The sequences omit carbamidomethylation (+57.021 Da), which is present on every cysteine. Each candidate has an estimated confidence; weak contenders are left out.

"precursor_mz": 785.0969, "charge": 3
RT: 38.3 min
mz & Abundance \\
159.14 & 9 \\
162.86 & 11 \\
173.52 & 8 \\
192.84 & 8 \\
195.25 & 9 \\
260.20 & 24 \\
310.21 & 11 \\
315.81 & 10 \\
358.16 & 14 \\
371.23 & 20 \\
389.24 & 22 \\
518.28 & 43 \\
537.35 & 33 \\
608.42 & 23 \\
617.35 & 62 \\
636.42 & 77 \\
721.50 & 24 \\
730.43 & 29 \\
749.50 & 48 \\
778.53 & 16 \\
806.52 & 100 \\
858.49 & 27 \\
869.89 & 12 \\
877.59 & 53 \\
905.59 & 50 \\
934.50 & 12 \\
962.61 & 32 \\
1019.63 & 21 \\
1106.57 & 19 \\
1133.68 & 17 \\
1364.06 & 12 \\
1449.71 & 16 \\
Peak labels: y2 +LK 260.20, y3 +E 389.24, y4 +E 518.28, y5 +V 617.35, y6 +I 730.43, y7 +Q 858.49, y9 +TM[Oxidation] 1106.57, b5 537.35, b6 +V 636.42, b7 +L 749.50, b8 +G 806.52, b9 +V 905.59, b10 +G 962.61, b11 +G 1019.63, b12 +N 1133.68, y3-H2O 371.23, a6 608.42, a7 721.50, a8 778.53, a9 877.59, PLV internal 310.21, VEE internal 358.16
Best candidate: GRLPLVLGVGGNNTM[Oxidation]QIVEELK
Certainty: 99%
Modifications: oxidation on M15
Theoretical neutral mass: 2352.2835 Da
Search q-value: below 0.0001
Protein: 4-hydroxy-tetrahydrodipicolinate synthase (dapA, A5FE82)
Residues: 71-92
Species: Flavobacterium johnsoniae

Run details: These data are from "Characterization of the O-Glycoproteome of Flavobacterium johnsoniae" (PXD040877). Source species: Flavobacterium johnsoniae UW101. Experimental condition: strain: UW101; material: soluble fraction; extract: SDS-PAGE gel bands, trypsin digest. For digestion, trypsin was used. Instrument | Orbitrap Fusion Lumos.